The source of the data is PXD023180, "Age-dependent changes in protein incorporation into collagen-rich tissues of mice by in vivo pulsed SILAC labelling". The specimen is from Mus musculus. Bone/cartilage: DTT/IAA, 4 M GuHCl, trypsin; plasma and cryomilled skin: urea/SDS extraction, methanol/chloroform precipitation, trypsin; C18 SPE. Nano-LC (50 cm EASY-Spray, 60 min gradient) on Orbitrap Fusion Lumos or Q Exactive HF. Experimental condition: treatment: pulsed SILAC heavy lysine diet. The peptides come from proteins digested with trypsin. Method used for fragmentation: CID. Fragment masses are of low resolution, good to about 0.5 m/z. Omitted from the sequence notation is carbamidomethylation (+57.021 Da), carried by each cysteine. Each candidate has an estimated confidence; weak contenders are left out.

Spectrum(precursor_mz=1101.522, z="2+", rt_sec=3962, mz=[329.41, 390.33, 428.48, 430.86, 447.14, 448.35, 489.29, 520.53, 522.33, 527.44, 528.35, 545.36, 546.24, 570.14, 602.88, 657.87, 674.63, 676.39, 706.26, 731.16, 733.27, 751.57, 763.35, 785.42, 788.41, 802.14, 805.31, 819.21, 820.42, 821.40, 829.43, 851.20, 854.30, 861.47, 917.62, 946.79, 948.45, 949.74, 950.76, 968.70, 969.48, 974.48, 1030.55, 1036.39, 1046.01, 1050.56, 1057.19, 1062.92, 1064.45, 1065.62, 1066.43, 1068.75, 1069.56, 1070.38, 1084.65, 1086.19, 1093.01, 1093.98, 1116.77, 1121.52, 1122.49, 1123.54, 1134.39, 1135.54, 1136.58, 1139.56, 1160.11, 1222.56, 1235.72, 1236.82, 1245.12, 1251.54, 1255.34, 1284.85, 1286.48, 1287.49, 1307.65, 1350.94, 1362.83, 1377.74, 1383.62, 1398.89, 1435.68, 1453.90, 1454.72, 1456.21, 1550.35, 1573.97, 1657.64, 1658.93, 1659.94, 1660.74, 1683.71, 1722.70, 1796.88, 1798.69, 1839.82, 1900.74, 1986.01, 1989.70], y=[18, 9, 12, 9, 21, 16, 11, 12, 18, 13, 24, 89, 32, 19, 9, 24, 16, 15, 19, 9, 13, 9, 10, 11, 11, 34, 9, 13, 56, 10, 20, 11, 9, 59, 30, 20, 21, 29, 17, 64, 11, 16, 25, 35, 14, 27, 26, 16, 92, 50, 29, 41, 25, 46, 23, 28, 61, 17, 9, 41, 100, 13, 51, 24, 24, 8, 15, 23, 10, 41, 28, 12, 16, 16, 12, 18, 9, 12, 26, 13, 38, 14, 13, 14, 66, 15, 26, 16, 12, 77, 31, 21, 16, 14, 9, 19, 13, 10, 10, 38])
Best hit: (carb)-ALYQTEAFTADFQQPTEAK
Reliability: 0.70
Measured neutral mass: 2201.029 Da
Labelled peaks: y5 at 545.36; y8 at 948.45; y10 at 1134.39; y11 at 1235.72; y13 at 1453.90; y15 at 1683.71; b7 at 820.42; b9 at 1068.75; b10 at 1139.56; b14 at 1657.64; y5-NH3 at 528.35; y13-H2O at 1435.68; b9-H2O at 1050.56; b10-H2O at 1121.52; b12-H2O at 1383.62; parent-H2O 2+ at 1093.01; y5 isotope at 546.24; b7 isotope at 821.40; b9 isotope at 1069.56; y10 isotope at 1135.54